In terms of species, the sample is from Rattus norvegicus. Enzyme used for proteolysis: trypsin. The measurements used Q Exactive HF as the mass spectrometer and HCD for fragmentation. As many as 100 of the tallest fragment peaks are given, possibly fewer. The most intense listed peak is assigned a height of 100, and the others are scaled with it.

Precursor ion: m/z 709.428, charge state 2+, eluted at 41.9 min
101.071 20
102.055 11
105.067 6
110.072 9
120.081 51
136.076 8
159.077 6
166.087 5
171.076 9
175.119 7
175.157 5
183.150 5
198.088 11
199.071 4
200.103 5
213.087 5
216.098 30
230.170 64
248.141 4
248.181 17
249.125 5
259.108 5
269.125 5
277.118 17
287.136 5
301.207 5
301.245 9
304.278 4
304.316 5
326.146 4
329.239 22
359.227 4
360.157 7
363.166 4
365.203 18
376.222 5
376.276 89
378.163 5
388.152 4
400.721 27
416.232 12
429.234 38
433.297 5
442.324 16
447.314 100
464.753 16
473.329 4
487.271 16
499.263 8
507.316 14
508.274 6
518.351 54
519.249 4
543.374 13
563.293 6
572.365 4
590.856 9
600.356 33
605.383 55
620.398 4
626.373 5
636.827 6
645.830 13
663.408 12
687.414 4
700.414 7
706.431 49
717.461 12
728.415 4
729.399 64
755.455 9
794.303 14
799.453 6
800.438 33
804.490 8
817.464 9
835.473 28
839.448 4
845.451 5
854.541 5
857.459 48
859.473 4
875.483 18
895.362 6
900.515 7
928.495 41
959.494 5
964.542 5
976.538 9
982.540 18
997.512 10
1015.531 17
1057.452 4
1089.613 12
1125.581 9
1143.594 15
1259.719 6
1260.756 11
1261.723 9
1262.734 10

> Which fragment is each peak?
y_1 +K[+229.1629] (376.276), y_3 +TW (663.408), y_5 +PD (875.483), y_6 +T (976.538), y_7 +I (1089.613), b_1 +[+229.1629]-V (329.239), b_2 +I (442.324), b_3 +T (543.374), b_5 +PD (755.455), y_5-H2O (857.459), y_5-H2O++ (429.234), y_6-NH3 (959.494), a_1 (301.245), parent-H2O++ (700.414), intact tag (230.170)

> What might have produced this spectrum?
[+229.1629]-VITPDTWK[+229.1629], fairly high, 90%

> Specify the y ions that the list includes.
y1, y3, y5, y6 and y7.